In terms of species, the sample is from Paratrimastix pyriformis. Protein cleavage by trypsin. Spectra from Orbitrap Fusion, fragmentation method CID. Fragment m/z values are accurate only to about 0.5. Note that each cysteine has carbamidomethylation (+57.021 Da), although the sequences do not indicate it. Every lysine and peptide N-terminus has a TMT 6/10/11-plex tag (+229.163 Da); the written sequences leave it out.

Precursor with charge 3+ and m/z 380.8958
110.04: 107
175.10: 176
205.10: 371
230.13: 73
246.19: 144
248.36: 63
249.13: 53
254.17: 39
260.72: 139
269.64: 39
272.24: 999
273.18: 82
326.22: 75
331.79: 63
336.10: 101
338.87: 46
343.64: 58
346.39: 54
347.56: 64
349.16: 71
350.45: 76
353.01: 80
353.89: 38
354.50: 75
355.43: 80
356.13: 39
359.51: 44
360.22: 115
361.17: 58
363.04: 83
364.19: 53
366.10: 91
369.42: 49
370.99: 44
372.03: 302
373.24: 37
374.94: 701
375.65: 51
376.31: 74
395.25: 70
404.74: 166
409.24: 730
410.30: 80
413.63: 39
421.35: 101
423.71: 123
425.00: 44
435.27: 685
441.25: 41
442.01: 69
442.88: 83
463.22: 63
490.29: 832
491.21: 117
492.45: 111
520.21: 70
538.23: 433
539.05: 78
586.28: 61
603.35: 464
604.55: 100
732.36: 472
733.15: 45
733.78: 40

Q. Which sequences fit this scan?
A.
* FLLEHPR (prob. 0.99)

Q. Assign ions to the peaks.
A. y2 272.24, b2 490.29, y3 409.24, parent-H2O³⁺ 374.94, b5²⁺ 435.27, b4 732.36, b3 603.35, y4 538.23, y3²⁺ 205.10, y1 175.10, y4-H2O²⁺ 260.72, b2 M+1 491.21, immonium H 110.04, b3 M+1 604.55, y3 M+1 410.30, y4 M+1 539.05, y5²⁺ 326.22, y4²⁺ 269.64, y2-H2O 254.17

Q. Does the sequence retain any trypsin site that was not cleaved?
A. Missed sites: 0.

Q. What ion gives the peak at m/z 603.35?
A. At m/z 603.35: b3, corresponding to the first 3 residues (FLL), charge 1+.

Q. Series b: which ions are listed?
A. b2, b3, b4 and b5.